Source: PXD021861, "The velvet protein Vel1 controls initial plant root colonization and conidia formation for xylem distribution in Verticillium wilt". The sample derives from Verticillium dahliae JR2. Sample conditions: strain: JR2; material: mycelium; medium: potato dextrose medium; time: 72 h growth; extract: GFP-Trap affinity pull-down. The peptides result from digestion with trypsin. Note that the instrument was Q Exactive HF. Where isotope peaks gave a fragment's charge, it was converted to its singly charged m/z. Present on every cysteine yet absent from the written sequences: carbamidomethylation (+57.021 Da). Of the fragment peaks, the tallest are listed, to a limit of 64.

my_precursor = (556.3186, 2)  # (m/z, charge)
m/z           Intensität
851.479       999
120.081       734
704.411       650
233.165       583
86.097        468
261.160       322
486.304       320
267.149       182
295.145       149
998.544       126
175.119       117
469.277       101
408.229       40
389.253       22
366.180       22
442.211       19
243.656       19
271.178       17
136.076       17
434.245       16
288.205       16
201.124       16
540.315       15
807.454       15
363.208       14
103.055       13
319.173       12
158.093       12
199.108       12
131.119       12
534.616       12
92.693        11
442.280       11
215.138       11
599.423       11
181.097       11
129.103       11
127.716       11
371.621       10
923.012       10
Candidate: IFFFAPTIR
Reliability: near certain, 99%
Not ruled out: none
Mods: none
Molecular formula: C57H82N12O11
Theoretical neutral mass: 1110.6226 Da
Precursor mass error: +0.0 ppm
Share of listed intensity explained: 96%
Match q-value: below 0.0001
What each peak is:
y7: 851.479
F immonium: 120.081
y6: 704.411
a2: 233.165
L/I immonium: 86.097
b2: 261.160
y4: 486.304
int(FF-CO): 267.149
int(FF): 295.145
y8: 998.544
y1: 175.119
y4-NH3: 469.277
b3: 408.229
y3: 389.253
int(FFA): 366.180
int(FFF): 442.211
y4 2+: 243.656
y2-NH3: 271.178
y2: 288.205
y5-NH3: 540.315
y1-NH3: 158.093
int(PT): 199.108
int(TI): 215.138
int(PT-H2O): 181.097